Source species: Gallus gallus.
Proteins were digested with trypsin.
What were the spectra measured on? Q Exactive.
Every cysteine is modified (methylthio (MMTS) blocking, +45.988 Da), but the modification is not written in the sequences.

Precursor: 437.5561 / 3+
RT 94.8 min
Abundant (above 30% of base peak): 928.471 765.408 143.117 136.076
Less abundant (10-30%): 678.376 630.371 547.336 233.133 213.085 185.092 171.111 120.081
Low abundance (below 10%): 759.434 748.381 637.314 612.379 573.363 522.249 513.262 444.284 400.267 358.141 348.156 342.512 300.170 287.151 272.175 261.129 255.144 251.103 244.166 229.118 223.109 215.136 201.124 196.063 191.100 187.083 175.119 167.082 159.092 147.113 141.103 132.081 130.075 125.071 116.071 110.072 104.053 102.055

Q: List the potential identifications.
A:
- GLDPYSMFRPK (prob. 99%)

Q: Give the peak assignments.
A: 143.117 (a2), 765.408 (y6), 136.076 (immonium Y), 928.471 (y7), 171.111 (b2), 678.376 (y5), 547.336 (y4), 120.081 (immonium F), 201.124 (internal-LD-CO), 244.166 (y2), 513.262 (y8++), 147.113 (y1), 229.118 (internal-LD), 522.249 (internal-SMFR), 748.381 (y6-NH3), 348.156 (internal-PYS), 342.512 (y8+++), 400.267 (y3), 251.103 (internal-YS), 104.053 (immonium M), 223.109 (internal-YS-CO)